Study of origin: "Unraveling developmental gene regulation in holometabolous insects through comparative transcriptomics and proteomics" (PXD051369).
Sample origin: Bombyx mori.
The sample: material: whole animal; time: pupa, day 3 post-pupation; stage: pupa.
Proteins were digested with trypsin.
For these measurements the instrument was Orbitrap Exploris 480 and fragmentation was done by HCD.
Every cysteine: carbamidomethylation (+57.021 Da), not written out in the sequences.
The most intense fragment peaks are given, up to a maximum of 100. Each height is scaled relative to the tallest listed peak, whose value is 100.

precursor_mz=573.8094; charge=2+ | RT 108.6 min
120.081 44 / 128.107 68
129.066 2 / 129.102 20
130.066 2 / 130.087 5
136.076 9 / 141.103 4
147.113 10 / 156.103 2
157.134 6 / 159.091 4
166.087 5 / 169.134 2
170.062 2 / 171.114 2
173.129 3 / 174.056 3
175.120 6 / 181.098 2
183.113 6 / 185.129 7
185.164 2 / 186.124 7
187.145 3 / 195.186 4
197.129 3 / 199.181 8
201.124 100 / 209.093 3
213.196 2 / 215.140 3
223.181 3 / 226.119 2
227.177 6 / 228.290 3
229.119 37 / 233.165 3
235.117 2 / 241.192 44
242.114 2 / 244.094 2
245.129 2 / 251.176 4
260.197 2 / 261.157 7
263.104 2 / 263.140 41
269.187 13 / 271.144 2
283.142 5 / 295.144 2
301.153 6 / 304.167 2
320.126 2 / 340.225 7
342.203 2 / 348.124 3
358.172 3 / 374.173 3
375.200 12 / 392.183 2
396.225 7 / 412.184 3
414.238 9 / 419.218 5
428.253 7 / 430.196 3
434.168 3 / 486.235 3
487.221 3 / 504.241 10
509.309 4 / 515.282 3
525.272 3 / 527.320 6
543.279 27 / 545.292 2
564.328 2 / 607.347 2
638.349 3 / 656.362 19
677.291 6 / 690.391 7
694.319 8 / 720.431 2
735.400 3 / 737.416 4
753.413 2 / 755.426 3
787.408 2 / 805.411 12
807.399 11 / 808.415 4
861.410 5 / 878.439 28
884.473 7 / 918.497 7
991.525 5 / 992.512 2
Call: DLLDGKLEPF
Estimated confidence: confident
Modifications: none
Chemical formula: C53H83N11O17
Mass error: +6.5 ppm
Share of listed intensity explained: 36%
Bonds covered: 5 of 9
Protein: Protein disulfide-isomerase (erp57, Q587N3)
Protein positions: 343-352
Cleavage: one end was not made by the enzyme
Residues the ladder does not order: D1-L2, D4-L7
Identified fragments: Imm-F at 120.08 | y1 at 166.09 | a2 at 201.12 | b2 at 229.12 | y2-H2O at 245.13 | y2 at 263.14 | int DGK at 301.15 | b3 at 342.20 | y3-H2O at 374.17 | y3 at 392.18 | int LDGK at 414.24 | int GKLE at 428.25 | b7-H2O at 737.42 | b7 at 755.43 | y7-H2O at 787.41 | y7 at 805.41 | b8 at 884.47 | y8 at 918.50